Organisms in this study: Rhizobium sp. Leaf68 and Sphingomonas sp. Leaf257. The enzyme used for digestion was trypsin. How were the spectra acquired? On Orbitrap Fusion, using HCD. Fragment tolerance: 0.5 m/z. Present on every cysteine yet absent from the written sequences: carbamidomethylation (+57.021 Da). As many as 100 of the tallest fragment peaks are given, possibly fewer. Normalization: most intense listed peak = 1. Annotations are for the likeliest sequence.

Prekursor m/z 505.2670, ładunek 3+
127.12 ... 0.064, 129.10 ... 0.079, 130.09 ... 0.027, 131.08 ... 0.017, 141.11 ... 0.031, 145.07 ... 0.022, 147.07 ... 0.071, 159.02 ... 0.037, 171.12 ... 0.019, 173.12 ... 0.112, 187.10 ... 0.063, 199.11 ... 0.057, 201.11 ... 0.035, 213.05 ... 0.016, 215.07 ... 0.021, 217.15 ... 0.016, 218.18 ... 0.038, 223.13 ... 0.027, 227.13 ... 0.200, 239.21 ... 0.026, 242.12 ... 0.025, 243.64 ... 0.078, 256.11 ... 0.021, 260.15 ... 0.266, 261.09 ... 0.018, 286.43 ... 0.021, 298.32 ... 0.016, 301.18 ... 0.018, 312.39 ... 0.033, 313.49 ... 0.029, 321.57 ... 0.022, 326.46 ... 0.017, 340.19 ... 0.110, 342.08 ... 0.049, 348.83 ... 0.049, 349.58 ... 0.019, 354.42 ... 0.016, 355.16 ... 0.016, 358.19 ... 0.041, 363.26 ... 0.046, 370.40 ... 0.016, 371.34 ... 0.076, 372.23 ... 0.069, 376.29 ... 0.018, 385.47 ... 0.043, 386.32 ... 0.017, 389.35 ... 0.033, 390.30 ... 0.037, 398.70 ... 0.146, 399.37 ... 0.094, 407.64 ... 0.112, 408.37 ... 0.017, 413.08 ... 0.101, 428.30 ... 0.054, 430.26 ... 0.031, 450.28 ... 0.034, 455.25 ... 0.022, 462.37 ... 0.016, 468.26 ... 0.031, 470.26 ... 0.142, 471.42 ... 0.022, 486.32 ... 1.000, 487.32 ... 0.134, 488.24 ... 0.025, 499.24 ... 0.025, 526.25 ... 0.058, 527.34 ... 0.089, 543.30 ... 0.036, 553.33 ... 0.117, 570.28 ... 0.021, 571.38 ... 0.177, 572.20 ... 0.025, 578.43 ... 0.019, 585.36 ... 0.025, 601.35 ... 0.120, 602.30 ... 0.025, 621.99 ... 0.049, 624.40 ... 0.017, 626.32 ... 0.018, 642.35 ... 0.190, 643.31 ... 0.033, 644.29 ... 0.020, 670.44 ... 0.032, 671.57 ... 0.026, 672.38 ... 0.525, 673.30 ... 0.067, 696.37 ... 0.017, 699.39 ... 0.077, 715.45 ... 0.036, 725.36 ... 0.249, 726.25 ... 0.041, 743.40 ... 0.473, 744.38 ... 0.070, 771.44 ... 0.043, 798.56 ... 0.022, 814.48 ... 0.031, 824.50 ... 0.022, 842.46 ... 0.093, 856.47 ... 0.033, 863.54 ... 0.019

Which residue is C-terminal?
Lysine, written K.

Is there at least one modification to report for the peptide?
No, there is none to report.

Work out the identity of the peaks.
147.07 = y1+ | 260.15 = y2+ | 389.35 = y3+ | 486.32 = y4+ | 601.35 = y5+ | 672.38 = y6+ | 771.44 = y7+ | 173.12 = b2+ | 428.30 = b4+ | 527.34 = b5+ | 642.35 = b6+ | 743.40 = b7+ | 842.46 = b8+ | 129.10 = y1-H2O+ | 468.26 = y4-H2O+ | 725.36 = b7-H2O+ | 145.07 = a2+ | 487.32 = y4+ isotope | 602.30 = y5+ isotope | 643.31 = b6+ isotope | 673.30 = y6+ isotope | 726.25 = b7-H2O+ isotope | 744.38 = b7+ isotope

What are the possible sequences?
GDVRVDTVADPEIK
Reliability: firm

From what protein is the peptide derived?
Glutathione-dependent formaldehyde dehydrogenase (HKX05_19815, A0A7Y7QYK4, Sphingomonas sanguinis), residues 10 to 23.

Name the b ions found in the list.
b2, b4, b5, b6, b7 and b8.

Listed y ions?
y1, y2, y3, y4, y5, y6 and y7.

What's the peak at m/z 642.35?
Peak m/z 642.35 -> b6+: the first 6 residues (GDVRVD), charge 1+.